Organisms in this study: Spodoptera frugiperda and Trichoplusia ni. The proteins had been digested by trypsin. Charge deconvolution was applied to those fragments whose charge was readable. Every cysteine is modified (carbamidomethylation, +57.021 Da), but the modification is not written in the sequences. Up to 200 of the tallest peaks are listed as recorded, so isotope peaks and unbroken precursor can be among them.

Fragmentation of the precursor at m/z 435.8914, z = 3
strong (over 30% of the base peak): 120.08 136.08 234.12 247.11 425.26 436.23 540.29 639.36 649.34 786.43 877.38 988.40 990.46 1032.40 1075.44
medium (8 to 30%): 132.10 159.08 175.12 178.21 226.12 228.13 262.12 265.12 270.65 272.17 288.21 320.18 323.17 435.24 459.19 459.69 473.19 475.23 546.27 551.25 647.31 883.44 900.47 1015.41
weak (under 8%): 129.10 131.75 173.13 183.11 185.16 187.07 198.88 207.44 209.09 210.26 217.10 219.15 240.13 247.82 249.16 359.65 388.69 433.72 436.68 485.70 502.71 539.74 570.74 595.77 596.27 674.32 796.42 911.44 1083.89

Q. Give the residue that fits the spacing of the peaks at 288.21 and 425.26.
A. The separation is 137.05, consistent with histidine (H) at residue mass 137.06.

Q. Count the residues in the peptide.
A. It contains 10 residues.

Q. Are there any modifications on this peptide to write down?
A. Affirmative: deamidation on N7.

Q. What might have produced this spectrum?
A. EYLNFVN(+0.98)HIR
Probability correct: 0.99
Alternatives: none close

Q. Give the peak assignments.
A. {"175.12": "y1", "288.21": "y2", "425.26": "y3", "540.29": "y4", "270.65": "y4++", "639.36": "y5", "320.18": "y5++", "786.43": "y6", "900.47": "y7", "883.44": "y7-NH3", "265.12": "a2", "120.08": "Imm-F", "136.08": "Imm-Y"}

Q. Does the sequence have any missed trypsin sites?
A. No, none.

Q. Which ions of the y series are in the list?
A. y1, y2, y3, y4, y5, y6 and y7.

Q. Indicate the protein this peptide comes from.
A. Uncharacterized protein LOC113492017 isoform X1 (LOC113492017, A0A7E5V9X3, Trichoplusia ni), residues 169 to 178.

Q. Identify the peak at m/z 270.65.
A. m/z 270.65 represents y4++, namely the last 4 residues (NHIR), charge 2+.